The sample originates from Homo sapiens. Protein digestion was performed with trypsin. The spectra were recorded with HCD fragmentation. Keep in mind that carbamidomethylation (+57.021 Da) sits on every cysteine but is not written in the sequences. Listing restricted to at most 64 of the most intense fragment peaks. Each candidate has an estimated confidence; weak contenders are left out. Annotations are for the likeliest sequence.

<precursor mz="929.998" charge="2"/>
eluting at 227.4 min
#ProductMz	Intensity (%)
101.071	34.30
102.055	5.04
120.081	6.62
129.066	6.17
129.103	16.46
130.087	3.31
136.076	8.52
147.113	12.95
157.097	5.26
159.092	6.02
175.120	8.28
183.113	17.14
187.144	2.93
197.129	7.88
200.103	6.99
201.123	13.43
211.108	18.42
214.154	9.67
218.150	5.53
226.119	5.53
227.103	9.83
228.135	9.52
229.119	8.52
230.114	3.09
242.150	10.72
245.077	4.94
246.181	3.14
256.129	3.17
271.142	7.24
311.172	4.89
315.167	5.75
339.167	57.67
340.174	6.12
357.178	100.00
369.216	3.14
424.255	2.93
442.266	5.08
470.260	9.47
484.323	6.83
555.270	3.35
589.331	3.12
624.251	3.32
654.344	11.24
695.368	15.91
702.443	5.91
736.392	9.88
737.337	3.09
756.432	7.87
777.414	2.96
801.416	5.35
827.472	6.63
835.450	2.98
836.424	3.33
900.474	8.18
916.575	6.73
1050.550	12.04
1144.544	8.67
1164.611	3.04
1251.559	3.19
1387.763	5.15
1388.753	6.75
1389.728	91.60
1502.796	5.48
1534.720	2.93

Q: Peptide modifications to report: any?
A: No, there is none to report.

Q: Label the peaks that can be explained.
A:
ion	m/z
b3	357.178
y12	1389.728
b3-18	339.167
immonium Q	101.071
b2-18	211.108
y1-18	129.103
y12^2	695.368
a2	201.123
y1	147.113
y9	1050.550
internal PELSQV	654.344
internal QI	242.150
y6	736.392
internal PE	227.103
internal QI-28	214.154
internal VQ	228.135
b4	470.260
b2	229.119
immonium F	120.081
internal SQV	315.167
y13	1502.796
a4	442.266
a1	102.055
internal ED	245.077
y1-17	130.087
y2	246.181
y7	835.450

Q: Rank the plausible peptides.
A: EVQIPELSQVFVEDVK (99%)

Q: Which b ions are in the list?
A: b2, b3 and b4.